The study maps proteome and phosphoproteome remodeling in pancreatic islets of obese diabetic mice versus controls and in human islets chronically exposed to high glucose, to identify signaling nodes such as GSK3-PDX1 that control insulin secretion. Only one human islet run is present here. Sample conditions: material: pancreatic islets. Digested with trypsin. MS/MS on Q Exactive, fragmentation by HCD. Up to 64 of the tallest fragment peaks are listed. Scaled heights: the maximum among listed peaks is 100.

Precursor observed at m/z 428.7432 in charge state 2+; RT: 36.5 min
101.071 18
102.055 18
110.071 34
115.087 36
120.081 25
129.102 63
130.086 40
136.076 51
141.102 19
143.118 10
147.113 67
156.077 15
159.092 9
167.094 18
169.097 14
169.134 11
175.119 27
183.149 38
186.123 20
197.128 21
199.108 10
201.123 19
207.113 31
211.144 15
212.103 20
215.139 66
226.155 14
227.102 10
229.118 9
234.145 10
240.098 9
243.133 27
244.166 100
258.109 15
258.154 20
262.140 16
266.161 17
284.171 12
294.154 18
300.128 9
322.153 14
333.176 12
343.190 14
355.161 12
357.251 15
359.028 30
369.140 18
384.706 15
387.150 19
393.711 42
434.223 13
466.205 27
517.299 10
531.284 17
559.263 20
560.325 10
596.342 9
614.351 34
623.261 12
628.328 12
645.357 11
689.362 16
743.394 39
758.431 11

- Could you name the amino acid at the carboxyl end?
  Lysine, symbol K.

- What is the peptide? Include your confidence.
  LEEQLPK
How sure: 0.98

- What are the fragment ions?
  147.113,y1
244.166,y2
357.251,y3
614.351,y5
743.394,y6
243.133,b2
129.102,y1-H2O
130.086,y1-NH3
226.155,y2-H2O
596.342,y5-H2O
215.139,a2
369.140,internal-EEQ-H2O
387.150,internal-EEQ
101.071,imm(Q)
102.055,imm(E)